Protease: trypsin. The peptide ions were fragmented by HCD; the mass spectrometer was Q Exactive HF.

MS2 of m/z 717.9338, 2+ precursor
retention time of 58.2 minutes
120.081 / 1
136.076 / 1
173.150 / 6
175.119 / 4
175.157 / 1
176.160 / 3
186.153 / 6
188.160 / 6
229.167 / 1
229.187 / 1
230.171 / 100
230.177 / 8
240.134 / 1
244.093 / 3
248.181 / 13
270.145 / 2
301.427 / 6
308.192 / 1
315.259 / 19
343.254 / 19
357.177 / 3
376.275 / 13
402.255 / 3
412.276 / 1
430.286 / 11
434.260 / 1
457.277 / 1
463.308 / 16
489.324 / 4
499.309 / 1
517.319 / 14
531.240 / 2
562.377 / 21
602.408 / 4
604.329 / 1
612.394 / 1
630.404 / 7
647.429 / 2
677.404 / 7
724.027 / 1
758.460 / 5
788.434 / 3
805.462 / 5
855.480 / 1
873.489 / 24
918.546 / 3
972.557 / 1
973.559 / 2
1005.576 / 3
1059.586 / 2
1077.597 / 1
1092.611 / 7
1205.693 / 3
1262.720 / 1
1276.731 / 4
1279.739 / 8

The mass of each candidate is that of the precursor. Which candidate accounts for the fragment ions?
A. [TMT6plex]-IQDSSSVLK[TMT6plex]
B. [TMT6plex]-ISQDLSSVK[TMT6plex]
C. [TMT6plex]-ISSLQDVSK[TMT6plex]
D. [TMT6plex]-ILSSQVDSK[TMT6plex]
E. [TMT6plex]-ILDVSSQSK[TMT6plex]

C
Matched b and y fragment ions: 4 for A, 8 for B, 16 for C, 10 for D and 6 for E.

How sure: 99%
Explained peaks: 376.275 y1, 463.308 y2, 562.377 y3, 677.404 y4, 805.462 y5, 918.546 y6, 1005.576 y7, 1092.611 y8, 343.254 b1, 430.286 b2, 517.319 b3, 630.404 b4, 758.460 b5, 873.489 b6, 972.557 b7, 1059.586 b8, 788.434 y5-NH3, 412.276 b2-H2O, 499.309 b3-H2O, 612.394 b4-H2O, 855.480 b6-H2O, 315.259 a1, 489.324 a3, 602.408 a4, 244.093 int(QD), 357.177 int(LQD), 230.171 whole tag, 973.559 b7 isotope